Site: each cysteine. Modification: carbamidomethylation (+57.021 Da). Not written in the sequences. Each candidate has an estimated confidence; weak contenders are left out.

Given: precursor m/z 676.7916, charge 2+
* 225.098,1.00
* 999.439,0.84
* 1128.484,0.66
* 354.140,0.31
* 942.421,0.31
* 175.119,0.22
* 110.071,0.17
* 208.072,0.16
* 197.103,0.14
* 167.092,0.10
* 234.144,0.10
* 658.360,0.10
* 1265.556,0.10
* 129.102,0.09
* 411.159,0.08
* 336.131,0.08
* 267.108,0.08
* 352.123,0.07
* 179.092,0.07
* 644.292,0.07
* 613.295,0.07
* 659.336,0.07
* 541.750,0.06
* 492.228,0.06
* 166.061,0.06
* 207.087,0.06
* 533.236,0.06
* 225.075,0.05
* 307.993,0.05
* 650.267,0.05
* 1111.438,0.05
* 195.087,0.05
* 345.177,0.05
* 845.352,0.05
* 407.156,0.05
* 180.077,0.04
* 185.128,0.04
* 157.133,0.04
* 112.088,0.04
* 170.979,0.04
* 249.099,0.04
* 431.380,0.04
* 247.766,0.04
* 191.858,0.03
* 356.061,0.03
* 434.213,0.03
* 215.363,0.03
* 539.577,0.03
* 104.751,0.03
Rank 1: SHEGPGGSMGSGHR
Conf.: very high, 99%
PTMs: none | Monoisotopic mass: 1351.5687 Da | Precursor mass error: -0.1 ppm | Explained intensity: 70% | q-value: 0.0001 | From protein: Serine/threonine-protein phosphatase 1 regulatory subunit 10 (Ppp1r10, O55000) | Location: 767-780 | Measured neutral mass: 1351.569 Da
Peak annotations: 225.098 (b2), 999.439 (y11), 1128.484 (y12), 354.140 (b3), 942.421 (y10), 175.119 (y1), 110.071 (imm(H)), 197.103 (a2), 167.092 (int. GH-CO), 411.159 (b4), 336.131 (b3-H2O), 267.108 (int. HE), 644.292 (y6), 207.087 (b2-H2O), 195.087 (int. GH), 112.088 (imm(R-NH3)), 249.099 (int. HE-H2O)

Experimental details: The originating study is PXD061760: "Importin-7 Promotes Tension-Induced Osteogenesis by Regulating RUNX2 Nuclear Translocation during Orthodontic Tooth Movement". The material is from Rattus norvegicus. Digestion: trypsin. The spectra were recorded on Q Exactive. Charge deconvolution was applied to those fragments whose charge was readable.